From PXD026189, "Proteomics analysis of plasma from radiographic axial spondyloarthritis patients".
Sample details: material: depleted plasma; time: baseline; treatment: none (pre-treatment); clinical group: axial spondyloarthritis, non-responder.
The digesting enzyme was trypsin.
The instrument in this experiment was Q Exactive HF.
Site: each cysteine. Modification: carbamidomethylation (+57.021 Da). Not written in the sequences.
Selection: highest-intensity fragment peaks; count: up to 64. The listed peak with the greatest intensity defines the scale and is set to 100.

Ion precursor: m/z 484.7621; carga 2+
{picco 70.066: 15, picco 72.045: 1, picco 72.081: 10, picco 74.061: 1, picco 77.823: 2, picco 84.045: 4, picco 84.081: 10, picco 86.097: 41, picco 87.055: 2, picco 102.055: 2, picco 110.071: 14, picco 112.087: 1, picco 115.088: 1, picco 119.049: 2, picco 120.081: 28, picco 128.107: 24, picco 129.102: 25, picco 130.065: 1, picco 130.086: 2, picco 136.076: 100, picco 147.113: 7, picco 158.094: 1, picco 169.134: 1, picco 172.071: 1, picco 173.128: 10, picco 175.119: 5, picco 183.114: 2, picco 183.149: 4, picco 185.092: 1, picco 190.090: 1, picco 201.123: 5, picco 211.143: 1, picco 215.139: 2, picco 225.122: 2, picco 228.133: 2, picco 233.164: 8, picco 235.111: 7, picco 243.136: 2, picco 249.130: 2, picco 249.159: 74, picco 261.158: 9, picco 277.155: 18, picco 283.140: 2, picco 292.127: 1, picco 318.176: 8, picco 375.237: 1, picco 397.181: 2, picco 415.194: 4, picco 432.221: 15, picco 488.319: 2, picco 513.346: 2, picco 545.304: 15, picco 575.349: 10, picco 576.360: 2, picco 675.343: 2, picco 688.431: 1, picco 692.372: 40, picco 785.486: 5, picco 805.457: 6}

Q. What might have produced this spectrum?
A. YLFLNGNK
Certainty: 0.99

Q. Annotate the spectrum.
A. 136.08 = immonium Y, 249.16 = a2+, 86.10 = immonium L/I, 692.37 = y6+, 120.08 = immonium F, 129.10 = y1-H2O+, 277.16 = b2+, 545.30 = y5+, 432.22 = y4+, 84.08 = immonium K-NH3, 261.16 = y2+, 318.18 = y3+, 147.11 = y1+, 805.46 = y7+, 415.19 = y4-NH3+, 675.34 = y6-NH3+, 130.09 = y1-NH3+, 228.13 = internal-LN, 87.06 = immonium N, 172.07 = internal-NG

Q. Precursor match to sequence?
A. Using the theoretical m/z of 484.7636, one obtains an error of -3.2 ppm.

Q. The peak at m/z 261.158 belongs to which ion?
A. Ion y2+ is the peak at m/z 261.158: the last 2 residues (NK), charge 1+.

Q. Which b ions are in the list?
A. b2.

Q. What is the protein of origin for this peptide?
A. Leucine-rich alpha-2-glycoprotein (LRG1, P02750), residues 240 to 247.